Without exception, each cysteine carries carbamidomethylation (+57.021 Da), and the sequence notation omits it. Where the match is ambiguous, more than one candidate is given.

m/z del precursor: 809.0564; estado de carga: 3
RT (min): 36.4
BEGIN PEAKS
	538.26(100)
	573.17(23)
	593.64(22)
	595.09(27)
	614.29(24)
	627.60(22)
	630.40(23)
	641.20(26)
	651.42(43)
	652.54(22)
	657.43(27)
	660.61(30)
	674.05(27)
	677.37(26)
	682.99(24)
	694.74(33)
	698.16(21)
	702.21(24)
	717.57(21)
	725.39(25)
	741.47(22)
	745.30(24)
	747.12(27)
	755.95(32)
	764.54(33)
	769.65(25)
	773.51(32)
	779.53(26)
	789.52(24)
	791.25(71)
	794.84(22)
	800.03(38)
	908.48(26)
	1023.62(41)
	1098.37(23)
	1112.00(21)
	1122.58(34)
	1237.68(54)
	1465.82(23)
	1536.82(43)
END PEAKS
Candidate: VMTDDLTLADLDVDEQIPEHR
Probability: 0.99
Not ruled out: n/a
PTMs: none | Elemental formula: C102H165N27O39S | Precursor error: -0.2 ppm | Explained intensity: 42% | Bond coverage: 11 of 20 | Measured neutral mass: 2424.147 Da | Residues whose order the peaks leave open: V1-M2, T3-D4, D5-L8, D10-L11, P18-R21
Peak annotations: {"538.26": "y4", "595.09": "b11²⁺", "651.42": "y5", "657.43": "b6-H2O", "660.61": "y17³⁺", "702.21": "b13²⁺", "779.53": "y6", "908.48": "y7", "1023.62": "y8", "1098.37": "y19²⁺", "1122.58": "y9", "1237.68": "y10", "1465.82": "y12", "1536.82": "y13"}

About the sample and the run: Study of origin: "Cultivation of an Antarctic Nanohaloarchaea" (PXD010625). Sample conditions: run type: fraction series; organism: Candidatus Nanohaloarchaeum antarcticus with Halorubrum lacusprofundi (enrichment co-culture); material: cells (whole cell protein extract); extract: SDS-PAGE gel slice, in-gel trypsin digest; fraction: gel slice 175-315 kDa. Peptides were produced with trypsin as the protease. For these measurements the instrument was Orbitrap Fusion Lumos. Fragments were measured at unit resolution, so match them within 0.5 m/z.